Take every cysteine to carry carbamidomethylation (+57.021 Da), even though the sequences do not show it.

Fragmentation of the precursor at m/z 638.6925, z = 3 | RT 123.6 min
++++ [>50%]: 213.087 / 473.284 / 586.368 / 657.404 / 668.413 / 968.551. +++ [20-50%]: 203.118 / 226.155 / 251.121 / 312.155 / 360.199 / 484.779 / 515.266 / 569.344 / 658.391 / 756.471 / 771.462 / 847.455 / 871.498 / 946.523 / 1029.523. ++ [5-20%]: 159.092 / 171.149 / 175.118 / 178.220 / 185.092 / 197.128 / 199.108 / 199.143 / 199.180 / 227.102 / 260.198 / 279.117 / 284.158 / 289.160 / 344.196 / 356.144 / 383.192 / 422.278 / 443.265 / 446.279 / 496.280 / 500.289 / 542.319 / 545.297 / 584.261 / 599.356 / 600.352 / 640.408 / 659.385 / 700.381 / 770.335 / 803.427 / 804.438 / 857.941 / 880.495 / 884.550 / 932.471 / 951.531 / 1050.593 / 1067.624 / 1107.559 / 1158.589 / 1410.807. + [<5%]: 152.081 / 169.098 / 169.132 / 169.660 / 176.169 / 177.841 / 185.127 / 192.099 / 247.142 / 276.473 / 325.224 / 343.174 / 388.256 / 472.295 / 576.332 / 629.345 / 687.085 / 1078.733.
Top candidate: FMPKPVFVPDVALIANR
Confidence: firm, 99%
Share of listed intensity explained: 68%
Backbone bonds with an ion: 13 of 16
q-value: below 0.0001
Organism: Homo sapiens
Peak labels: internal-PV-CO (169.132), y1 (175.118), internal-PD-CO (185.092), internal-AL (185.127), internal-PV (197.128), internal-PD (213.087), internal-PK (226.155), internal-VF (247.142), a2 (251.121), b2 (279.117), y2 (289.160), internal-VPD (312.155), internal-KPV (325.224), y3-NH3 (343.174), internal-PVF (344.196), y3 (360.199), internal-PDVA (383.192), internal-PKPV (422.278), internal-PVFV (443.265), internal-KPVF (472.295), y4 (473.284), y9 2+ (484.779), internal-PDVAL (496.280), y5-NH3 (569.344), y5 (586.368), b11 2+ (629.345), y6 (657.404), internal-PKPVFV (668.413), b6 (700.381), y7 (756.471), b7 (847.455), y8 (871.498), b8 (946.523), y9-NH3 (951.531), y9 (968.551), y10-NH3 (1050.593), y10 (1067.624), b10 (1158.589), y13 (1410.807)

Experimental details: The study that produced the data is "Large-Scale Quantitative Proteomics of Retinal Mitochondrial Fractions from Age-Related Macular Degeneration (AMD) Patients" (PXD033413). Source species: Homo sapiens. The sample: material: retinal pigment epithelium, organelle-enriched fraction; clinical group: no AMD (Minnesota Grading System stage 1). Proteolysis was carried out with trypsin. Instrument used: Orbitrap Fusion Lumos.